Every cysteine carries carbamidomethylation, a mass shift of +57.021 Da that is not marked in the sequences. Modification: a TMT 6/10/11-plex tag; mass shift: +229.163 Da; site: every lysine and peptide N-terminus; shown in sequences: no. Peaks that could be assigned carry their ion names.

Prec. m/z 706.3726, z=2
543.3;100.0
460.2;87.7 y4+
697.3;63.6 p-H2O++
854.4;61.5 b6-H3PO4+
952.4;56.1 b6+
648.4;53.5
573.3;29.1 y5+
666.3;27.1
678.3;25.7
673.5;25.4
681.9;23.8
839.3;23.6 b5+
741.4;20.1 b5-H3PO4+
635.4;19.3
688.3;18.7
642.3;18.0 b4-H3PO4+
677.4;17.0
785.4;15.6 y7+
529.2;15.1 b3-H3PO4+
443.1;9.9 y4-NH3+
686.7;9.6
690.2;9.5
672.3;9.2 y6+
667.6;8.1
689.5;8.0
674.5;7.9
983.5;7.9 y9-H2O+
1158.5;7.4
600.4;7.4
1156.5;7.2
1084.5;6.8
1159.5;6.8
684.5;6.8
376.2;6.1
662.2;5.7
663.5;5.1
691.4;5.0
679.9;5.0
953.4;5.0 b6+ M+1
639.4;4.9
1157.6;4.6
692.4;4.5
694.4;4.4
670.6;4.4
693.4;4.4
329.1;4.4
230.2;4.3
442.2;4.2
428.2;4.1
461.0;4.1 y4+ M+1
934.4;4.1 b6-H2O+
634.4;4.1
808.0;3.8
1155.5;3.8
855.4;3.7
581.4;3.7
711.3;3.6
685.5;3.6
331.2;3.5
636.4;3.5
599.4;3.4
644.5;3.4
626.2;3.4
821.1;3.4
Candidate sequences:
1. T(+79.97)ESLVIPSTR (confidence 0.95)
2. TES(+79.97)LVIPSTR (confidence 0.05)
The fragments leave the site open.
Mods: phosphorylation on T1
Chemical formula: C55[13C]4H104N14[15N]O22P
Calculated mass: 1410.7323 Da
Precursor mass error: -1.1 ppm
Matched intensity: 46%
From protein: Phosphofurin acidic cluster sorting protein 2 (PACS2, Q86VP3)
Taxon: Homo sapiens
Residues the ladder does not order: T1-S3, P7-R10

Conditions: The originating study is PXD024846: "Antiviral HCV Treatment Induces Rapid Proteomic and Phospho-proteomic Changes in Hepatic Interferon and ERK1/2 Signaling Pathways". The sample was obtained from Homo sapiens. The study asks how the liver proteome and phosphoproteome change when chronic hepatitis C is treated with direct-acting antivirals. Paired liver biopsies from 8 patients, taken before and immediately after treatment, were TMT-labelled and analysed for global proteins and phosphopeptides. Mass spectrometer used: Orbitrap Fusion. Fragments were measured at unit resolution, so match them within 0.5 m/z.